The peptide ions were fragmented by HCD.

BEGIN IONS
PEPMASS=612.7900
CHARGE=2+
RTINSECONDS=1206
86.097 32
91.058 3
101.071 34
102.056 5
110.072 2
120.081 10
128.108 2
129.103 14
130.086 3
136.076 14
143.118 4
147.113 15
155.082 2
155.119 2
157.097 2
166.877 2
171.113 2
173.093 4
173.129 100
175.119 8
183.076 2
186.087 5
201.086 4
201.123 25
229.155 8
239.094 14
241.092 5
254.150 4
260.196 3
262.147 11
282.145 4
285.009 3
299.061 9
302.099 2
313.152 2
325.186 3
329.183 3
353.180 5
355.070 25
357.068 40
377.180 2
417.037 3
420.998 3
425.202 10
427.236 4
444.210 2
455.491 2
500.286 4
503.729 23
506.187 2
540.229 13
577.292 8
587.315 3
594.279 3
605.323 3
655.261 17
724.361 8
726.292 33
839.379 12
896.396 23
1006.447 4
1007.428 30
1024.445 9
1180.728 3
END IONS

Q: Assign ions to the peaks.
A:
y1: 147.113
y3: 425.202
y4: 540.229
y5: 655.261
y6: 726.292
y7: 839.379
y8: 896.396
b2: 201.123
b3: 329.183
y1-H2O: 129.103
y1-NH3: 130.086
y9-H2O: 1006.447
y9-NH3: 1007.428
y9-H2O++: 503.729
a2: 173.129
internal GI-CO: 143.118
internal GI: 171.113
internal QG: 186.087
internal ADD: 302.099
imm. L/I: 86.097
imm. Q: 101.071
imm. Y: 136.076

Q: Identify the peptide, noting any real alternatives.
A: TVQGIADDYDK (confidence 99%)

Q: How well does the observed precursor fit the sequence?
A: The mass error is -1.3 ppm, as the calculated m/z is 612.7908.

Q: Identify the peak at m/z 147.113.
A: Identity of m/z 147.113: y1 - the last residue (K), charge 1+.

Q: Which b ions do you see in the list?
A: b2 and b3.